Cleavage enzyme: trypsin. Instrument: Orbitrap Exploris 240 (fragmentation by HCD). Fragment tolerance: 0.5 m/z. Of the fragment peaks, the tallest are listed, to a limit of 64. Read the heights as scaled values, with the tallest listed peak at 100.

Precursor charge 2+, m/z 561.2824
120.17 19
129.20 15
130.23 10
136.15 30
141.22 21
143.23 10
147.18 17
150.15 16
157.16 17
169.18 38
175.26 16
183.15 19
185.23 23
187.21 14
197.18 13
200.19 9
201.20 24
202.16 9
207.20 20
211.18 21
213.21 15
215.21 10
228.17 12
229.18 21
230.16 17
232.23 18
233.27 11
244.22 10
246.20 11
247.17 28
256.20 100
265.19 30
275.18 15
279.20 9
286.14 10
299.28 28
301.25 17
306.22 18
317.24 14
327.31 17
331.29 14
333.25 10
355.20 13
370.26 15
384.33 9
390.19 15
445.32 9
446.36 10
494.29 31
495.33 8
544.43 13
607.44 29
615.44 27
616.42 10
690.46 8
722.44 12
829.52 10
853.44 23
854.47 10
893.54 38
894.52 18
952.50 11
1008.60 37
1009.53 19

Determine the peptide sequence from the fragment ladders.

At charge 2+, a precursor m/z of 561.2824 gives a neutral mass of 1120.550 Da.

y ladder (C-terminus first), start = water + proton (19.018):
y1 175.26: +156.24 = R
y2 232.23: +56.97 = G
y3 331.29: +99.06 = V
y4 494.29: +163.00 = Y
y5 607.44: +113.15 = L/I
y6 722.44: +115.00 = D
y8 893.54: +171.10 = a gap (could be G + N, in either order)
y9 1008.60: +115.06 = D
Taking the last y ion from MH+ leaves 112.96 = L/I

Stepping through the b ions from the N-terminus, beginning from a proton (1.007):
b2 229.18: +228.17 = a gap (could be D + L/I, or E + V, or M + P, or N + N, in either order)
b3 286.14: +56.96 = G

Joining the ladders at b 286.14 and y 722.44: 113.98 = N

Matched peptide: IDGNDLYVGR. Calculated mass: 1120.551 Da. The steps do not tell L from I, so the letters chosen there are not shown by the ladders.

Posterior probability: 0.99
Matched peaks:
m/z 136.15: imm(Y)
m/z 157.16: y1-H2O
m/z 175.26: y1
m/z 201.20: a2
m/z 211.18: b2-H2O
m/z 215.21: y2-NH3
m/z 229.18: b2
m/z 232.23: y2
m/z 286.14: b3
m/z 331.29: y3
m/z 494.29: y4
m/z 495.33: y4 isotope
m/z 607.44: y5
m/z 722.44: y6
m/z 893.54: y8
m/z 894.52: y8 isotope
m/z 1008.60: y9
m/z 1009.53: y9 isotope